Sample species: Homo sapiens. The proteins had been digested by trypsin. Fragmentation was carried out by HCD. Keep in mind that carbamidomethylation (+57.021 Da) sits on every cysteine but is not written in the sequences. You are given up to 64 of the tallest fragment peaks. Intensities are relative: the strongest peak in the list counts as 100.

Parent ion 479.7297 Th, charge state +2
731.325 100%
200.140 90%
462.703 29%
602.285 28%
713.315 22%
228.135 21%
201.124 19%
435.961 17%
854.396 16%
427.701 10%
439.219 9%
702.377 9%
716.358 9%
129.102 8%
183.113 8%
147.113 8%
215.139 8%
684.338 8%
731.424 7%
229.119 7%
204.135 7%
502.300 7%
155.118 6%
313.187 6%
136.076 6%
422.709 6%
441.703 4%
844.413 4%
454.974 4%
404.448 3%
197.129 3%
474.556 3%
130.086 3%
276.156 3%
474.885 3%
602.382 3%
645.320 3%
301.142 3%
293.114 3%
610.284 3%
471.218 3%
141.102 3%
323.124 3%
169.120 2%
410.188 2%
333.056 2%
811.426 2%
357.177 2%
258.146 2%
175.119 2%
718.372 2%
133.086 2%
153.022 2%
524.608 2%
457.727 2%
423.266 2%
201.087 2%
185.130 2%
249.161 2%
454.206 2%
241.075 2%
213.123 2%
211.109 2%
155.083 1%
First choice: NIQ(+0.98)YYEK
Estimated probability: 0.99
Elemental formula: C44H63N9O15 | Calculated monoisotopic mass: 957.4444 Da | Explained intensity: 57% | Cleavages seen: 6 of 6 | Protein match: Sorting nexin-30 (SNX30, Q5VWJ9) | Observed mass: 957.445 Da | Order not fixed by the main ion series: none
Assignments: y5 731.325, a2 200.140, y4 602.285, y5-H2O 713.315, b2 228.135, y3 439.219, y1-H2O 129.102, y1 147.113, imm. Y 136.076, y6++ 422.709, y6 844.413, y1-NH3 130.086, y2 276.156, internal Q(+0.98)Y 293.114, p-NH3++ 471.218, b3 357.177, y2-H2O 258.146, b2-NH3 211.109